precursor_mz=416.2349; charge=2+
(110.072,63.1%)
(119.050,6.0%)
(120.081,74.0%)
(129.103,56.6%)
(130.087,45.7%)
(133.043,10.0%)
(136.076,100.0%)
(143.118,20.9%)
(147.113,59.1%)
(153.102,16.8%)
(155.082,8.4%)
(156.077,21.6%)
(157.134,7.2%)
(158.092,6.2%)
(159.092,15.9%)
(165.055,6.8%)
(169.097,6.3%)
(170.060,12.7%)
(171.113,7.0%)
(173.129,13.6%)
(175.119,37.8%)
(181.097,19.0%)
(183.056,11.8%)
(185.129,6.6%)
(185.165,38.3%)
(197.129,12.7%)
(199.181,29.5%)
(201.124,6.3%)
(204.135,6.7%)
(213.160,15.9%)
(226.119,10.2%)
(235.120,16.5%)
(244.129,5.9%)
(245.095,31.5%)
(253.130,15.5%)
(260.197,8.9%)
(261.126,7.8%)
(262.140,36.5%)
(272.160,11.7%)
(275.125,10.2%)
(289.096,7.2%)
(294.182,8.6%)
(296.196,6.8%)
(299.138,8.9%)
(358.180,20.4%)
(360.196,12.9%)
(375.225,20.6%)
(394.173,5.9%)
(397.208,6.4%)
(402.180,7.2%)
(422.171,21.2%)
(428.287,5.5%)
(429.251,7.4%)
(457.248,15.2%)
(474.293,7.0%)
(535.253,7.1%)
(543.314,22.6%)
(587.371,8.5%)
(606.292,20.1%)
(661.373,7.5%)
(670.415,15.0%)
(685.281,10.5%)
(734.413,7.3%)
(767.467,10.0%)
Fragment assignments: 147.113: y1, 129.103: y1-H2O, 130.087: y1-NH3, 262.140: y2, 245.095: b2, 375.225: y3, 358.180: b3, 181.097: b2-CH4SO, 457.248: b4, 670.415: y6-CH4SO, 360.196: int M[Oxidation]LV, 294.182: b3-CH4SO, 587.371: y5, 429.251: a4, 734.413: y6, 474.293: y4, 244.129: y2-H2O
Leading candidate: PM[Oxidation]LVIDK [confident]
Modified residues: oxidation on M2; Chemical formula: C37H66N8O11S; Monoisotopic mass: 830.4572 Da; Mass error: -2.3 ppm; Matched intensity: 32%; Cleavages seen: 6 of 6; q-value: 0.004

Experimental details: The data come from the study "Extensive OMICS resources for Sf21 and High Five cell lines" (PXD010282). The study covers Spodoptera frugiperda and Trichoplusia ni. The sample: strain: Sf21; material: cells; extract: tryptic peptides, high pH reversed-phase prefractionated; method: MaxQuant Andromeda peak list, HCD FTMS. Proteolysis: trypsin. Peaks come from MaxQuant's processed lists, in which most multiply charged fragments are given as 1+.